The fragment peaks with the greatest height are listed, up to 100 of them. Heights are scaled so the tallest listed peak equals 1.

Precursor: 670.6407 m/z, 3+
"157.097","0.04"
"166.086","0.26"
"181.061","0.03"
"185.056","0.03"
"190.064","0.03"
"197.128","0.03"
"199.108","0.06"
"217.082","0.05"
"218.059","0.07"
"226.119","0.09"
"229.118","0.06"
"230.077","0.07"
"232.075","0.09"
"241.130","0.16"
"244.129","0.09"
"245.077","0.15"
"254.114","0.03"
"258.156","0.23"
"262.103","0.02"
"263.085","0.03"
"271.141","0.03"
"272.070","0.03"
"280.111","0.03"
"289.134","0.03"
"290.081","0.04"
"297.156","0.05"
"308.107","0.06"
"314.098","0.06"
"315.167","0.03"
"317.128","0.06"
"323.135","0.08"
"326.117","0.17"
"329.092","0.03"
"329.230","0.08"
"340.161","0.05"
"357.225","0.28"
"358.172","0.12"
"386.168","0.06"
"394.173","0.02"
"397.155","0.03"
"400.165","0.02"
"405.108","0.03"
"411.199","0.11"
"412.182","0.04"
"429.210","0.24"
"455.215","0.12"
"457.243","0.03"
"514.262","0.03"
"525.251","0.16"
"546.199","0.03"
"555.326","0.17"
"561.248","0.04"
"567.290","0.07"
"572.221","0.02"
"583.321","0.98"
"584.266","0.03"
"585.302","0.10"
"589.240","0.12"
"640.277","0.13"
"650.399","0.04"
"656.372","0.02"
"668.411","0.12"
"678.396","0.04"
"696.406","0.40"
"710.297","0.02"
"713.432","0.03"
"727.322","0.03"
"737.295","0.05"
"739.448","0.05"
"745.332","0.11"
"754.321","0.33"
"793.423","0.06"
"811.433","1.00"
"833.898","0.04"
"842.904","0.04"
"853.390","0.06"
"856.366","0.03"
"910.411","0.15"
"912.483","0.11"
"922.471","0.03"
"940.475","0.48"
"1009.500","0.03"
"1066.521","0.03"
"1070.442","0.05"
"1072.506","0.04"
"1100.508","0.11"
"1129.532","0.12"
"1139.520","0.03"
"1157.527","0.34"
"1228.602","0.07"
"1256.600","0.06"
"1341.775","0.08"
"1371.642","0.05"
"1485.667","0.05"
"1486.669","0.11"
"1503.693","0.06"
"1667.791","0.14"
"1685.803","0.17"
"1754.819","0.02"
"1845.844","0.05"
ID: TRVPEIDEC(+57.02)GVNDKAC(+57.02)F
Match confidence: 99%
Close rivals: n/a
Modified residues: carbamidomethylation on C9 and carbamidomethylation on C16
Theoretical neutral mass: 2008.8983 Da
Intensity explained: 77%
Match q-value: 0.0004
Protein match: NADH dehydrogenase [ubiquinone] 1 beta subcomplex subunit 10 (ndub-10, Q93831)
Position in protein: 73-89
Protein's organism: Caenorhabditis elegans
Observed mass: 2008.900 Da
Residues whose order the peaks leave open: T1-R2, P4-E5
Matched peaks:
int. GV 157.097
y_1 166.086
int. C(+57.02)G-CO 190.064
int. VP 197.128
int. DE-CO 217.082
int. C(+57.02)G 218.059
int. ID 229.118
int. ND 230.077
int. AC(+57.02) 232.075
b_2-NH3 241.130
int. DK 244.129
int. DE 245.077
b_2 258.156
int. GVN 271.141
int. EC(+57.02)-H2O 272.070
int. EC(+57.02) 290.081
y_2-H2O 308.107
int. DKA 315.167
int. C(+57.02)GV 317.128
y_2 326.117
a_3 329.230
b_3 357.225
int. NDK 358.172
int. GVND 386.168
y_3 397.155
int. DEC(+57.02) 405.108
int. NDKA 429.210
int. PEID 455.215
int. VNDK 457.243
y_4 525.251
a_5 555.326
b_5 583.321
y_5 640.277
a_6 668.411
b_6-H2O 678.396
b_6 696.406
y_6-NH3 737.295
y_6 754.321
b_7-H2O 793.423
b_7 811.433
b_15-H2O^2+ 833.898
b_15^2+ 842.904
y_7 853.390
y_8 910.411
a_8 912.483
b_8-H2O 922.471
b_8 940.475
y_9 1070.442
a_9 1072.506
b_9 1100.508
a_10 1129.532
b_10-H2O 1139.520
b_10 1157.527
a_11 1228.602
b_11 1256.600
b_13 1485.667

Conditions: Sample organism: Caenorhabditis elegans. Experimental condition: strain: syp-4::ha(ie29); gfp::cosa-1(meIs8); genotype: HA-tagged SYP-4, GFP-tagged COSA-1; material: meiotic nuclei from germline; time: young adult (48 hours after L1); medium: peptone-enriched nematode growth medium with E. coli OP50; treatment: bait: anti-HA antibody (SYP-4::HA); extract: anti-HA immunoprecipitation, in-gel digestion. Digested with chymotrypsin.